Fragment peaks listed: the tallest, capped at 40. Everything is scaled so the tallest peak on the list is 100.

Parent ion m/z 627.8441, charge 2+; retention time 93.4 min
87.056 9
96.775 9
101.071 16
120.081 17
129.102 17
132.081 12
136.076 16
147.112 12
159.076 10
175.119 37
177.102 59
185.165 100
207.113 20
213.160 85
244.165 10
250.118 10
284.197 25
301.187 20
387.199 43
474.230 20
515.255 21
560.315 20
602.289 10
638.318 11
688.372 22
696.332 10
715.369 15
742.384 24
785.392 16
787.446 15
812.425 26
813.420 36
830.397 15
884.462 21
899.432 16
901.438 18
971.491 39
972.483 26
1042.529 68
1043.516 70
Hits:
1) VLASAANLQPDR - very high, 99%
Molecular formula: C53H91N17O18
Mass error: +0.7 ppm
Explained intensity: 51%
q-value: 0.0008
Observed mass: 1253.674 Da
Peak assignments:
87.056 9 Imm-N
96.775 9 none
101.071 16 Imm-Q
120.081 17 none
129.102 17 none
132.081 12 none
136.076 16 none
147.112 12 none
159.076 10 int. AS
175.119 37 y1+
177.102 59 none
185.165 100 a2+
207.113 20 none
213.160 85 b2+
244.165 10 none
250.118 10 none
284.197 25 b3+
301.187 20 none
387.199 43 y3+
474.230 20 none
515.255 21 y4+
560.315 20 none
602.289 10 none
638.318 11 none
688.372 22 none
696.332 10 none
715.369 15 none
742.384 24 y6+
785.392 16 none
787.446 15 none
812.425 26 none
813.420 36 y7+
830.397 15 none
884.462 21 y8+
899.432 16 none
901.438 18 none
971.491 39 y9+
972.483 26 none
1042.529 68 y10+
1043.516 70 none
Looks chimeric with: IVAAADLQPSDR (2+, m/z 628.34): y4+ 474.230; y5+ 602.289; y6+ 715.369; y7+ 830.397; y8+ 901.438; y10+ 1043.516

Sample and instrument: Sample conditions: organism: Synechococcus; treatment: cyanophage infection. Protein cleavage by trypsin. These are HCD spectra acquired on Q Exactive.